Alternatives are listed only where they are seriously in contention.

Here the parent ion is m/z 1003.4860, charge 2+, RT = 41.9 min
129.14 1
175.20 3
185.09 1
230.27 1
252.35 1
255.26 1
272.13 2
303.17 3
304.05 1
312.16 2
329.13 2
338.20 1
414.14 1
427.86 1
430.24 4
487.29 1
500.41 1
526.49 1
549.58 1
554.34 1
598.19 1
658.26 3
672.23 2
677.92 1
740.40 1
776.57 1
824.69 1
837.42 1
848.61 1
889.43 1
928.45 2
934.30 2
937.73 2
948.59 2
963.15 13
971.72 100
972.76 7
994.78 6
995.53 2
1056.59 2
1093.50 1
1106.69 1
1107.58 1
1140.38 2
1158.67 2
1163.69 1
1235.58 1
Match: RAAPM(+15.99)EVEYVGEVETGPR (strong, 90%)
Chemical formula: C85H136N24O30S; Theoretical neutral mass: 2004.9575 Da; Precursor error: -0.0 ppm; Cleavages seen: 3 of 17; Residues the ladder does not order: R1-E12, V13-E14, T15-P17
Fragment assignments:
m/z 430.24: y4
m/z 175.20: y1
m/z 658.26: y6

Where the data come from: The sample is from Mycolicibacterium smegmatis. Sample conditions: material: whole cells; medium: Middlebrook 7H9; time: mid-exponential phase (OD600 0.8); genotype: nagA deletion mutant. Enzyme used for proteolysis: trypsin. The measurements were made on Orbitrap Fusion. Low-resolution MS/MS; allow 0.5 m/z on fragment masses.